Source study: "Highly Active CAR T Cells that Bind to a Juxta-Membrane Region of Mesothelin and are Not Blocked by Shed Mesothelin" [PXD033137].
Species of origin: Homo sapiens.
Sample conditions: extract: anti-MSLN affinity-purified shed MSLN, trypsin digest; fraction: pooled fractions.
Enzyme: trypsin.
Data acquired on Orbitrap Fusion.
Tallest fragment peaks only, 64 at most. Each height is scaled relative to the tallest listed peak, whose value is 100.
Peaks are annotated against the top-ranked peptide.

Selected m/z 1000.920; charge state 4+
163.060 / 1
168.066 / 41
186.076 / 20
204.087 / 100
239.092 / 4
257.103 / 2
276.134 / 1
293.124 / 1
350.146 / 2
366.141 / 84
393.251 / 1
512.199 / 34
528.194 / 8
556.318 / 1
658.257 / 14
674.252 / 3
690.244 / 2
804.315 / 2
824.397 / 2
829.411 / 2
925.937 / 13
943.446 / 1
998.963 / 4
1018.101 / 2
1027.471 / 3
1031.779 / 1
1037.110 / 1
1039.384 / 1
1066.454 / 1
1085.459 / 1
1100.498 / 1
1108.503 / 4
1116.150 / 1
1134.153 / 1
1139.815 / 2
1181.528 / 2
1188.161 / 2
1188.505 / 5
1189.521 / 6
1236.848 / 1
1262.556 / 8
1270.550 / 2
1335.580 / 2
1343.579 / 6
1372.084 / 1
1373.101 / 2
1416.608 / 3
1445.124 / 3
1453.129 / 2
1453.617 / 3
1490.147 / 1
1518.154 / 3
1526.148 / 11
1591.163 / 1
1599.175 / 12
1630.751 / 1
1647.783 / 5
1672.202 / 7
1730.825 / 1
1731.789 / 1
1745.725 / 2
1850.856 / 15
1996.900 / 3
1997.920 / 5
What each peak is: 393.25 is y(3) | 556.32 is y(4) | 829.41 is y(7) | 943.45 is y(8) | 168.07 is ox HexNAc-2H2O | 186.08 is ox HexNAc-H2O | 204.09 is ox HexNAc | 366.14 is ox HexHexNAc | 528.19 is ox Hex2HexNAc | 824.40 is Y0^2 | 925.94 is Y1^2 | 1027.47 is Y2^2 | 1108.50 is Y3^2 | 1189.52 is Y4^2 | 1270.55 is Y5^2 | 1647.78 is Y0 | 1850.86 is Y1 | 276.13 is internal FQ
First choice: LAFQNMNGSEYFVK plus an N-glycan near 2353 Da; its composition is open [fairly high]